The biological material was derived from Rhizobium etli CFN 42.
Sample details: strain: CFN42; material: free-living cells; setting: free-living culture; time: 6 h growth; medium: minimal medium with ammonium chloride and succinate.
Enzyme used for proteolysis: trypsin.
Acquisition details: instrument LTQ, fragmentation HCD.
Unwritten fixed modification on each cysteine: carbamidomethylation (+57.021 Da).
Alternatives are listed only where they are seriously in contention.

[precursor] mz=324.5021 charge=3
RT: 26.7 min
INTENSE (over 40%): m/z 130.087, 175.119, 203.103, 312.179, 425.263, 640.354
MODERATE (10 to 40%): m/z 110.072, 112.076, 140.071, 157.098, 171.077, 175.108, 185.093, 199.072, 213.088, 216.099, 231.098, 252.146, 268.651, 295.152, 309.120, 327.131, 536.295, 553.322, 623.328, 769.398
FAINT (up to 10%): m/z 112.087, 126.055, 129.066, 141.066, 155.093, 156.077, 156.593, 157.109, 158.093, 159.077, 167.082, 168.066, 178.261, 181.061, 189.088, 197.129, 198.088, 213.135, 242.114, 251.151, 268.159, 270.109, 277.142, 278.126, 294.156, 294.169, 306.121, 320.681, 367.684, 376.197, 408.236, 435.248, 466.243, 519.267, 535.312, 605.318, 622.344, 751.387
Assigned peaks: {"175.119": "y(1) +R", "312.179": "y(2) +H", "156.593": "y(2)²⁺", "425.263": "y(3) +I", "213.135": "y(3)²⁺", "553.322": "y(4) +Q", "640.354": "y(5) +S", "320.681": "y(5)²⁺", "769.398": "y(6) +E", "203.103": "b(2) +TT", "157.109": "y(1)-H2O", "158.093": "y(1)-NH3", "294.169": "y(2)-H2O", "295.152": "y(2)-NH3", "408.236": "y(3)-NH3", "535.312": "y(4)-H2O", "536.295": "y(4)-NH3", "268.651": "y(4)-NH3²⁺", "622.344": "y(5)-H2O", "623.328": "y(5)-NH3", "751.387": "y(6)-H2O", "376.197": "y(6)-H2O²⁺", "185.093": "b(2)-H2O", "175.108": "a(2)", "198.088": "internal-SQ-H2O", "213.088": "internal-TE-H2O", "216.099": "internal-SQ", "231.098": "internal-TE", "251.151": "internal-IH", "466.243": "internal-SQIH", "110.072": "imm H", "112.087": "imm R-NH3"}
Leading candidate: TTESQIHR, probability 99%
PTMs: none; Chemical formula: C39H66N14O15; Explained intensity: 70%; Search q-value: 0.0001; Protein match: Phospho-2-dehydro-3-deoxyheptonate aldolase (aroG, Q2K7N7); Residues: 166-173; Precursor neutral mass: 970.484 Da; Residues the ladder does not order: none